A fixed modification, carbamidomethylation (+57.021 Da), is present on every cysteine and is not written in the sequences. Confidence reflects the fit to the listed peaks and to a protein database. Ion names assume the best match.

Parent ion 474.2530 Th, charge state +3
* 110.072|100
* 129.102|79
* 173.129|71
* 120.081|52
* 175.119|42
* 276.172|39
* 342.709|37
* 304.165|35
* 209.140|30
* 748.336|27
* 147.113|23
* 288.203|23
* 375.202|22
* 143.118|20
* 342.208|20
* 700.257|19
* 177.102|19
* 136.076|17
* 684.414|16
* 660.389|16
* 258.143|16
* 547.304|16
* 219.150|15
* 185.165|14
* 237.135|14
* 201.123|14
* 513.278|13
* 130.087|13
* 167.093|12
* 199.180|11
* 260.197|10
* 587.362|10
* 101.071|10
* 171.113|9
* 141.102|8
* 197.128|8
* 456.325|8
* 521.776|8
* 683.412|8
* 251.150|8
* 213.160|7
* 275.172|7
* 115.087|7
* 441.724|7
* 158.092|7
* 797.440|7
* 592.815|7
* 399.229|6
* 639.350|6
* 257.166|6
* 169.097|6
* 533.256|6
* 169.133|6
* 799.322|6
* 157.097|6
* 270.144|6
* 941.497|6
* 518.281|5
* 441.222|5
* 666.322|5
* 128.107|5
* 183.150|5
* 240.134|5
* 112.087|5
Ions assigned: 175.119 -> y1, 288.203 -> y2, 547.304 -> y4, 660.389 -> y5, 797.440 -> y6, 399.229 -> y6(2+), 941.497 -> y8, 521.776 -> y9(2+), 592.815 -> y11(2+), 237.135 -> b2, 158.092 -> y1-NH3, 209.140 -> a2, 110.072 -> Imm-H, 112.087 -> Imm-R-NH3
Sequence: HVAATGSHLCVLR
Estimated confidence: near certain, 99%
Elemental formula: C60H101N21O17S
Theoretical neutral mass: 1419.7405 Da
Bond coverage: 8 of 12
Taxon: Homo sapiens
Precursor neutral mass: 1419.737 Da
Stretches of unproven order: H1-V2, G6-S7, C10-V11

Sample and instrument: The sample was prepared from Homo sapiens. Sample conditions: material: liver tissue; method: LC-MS/MS, Q Exactive HF. Ions fragmented via HCD.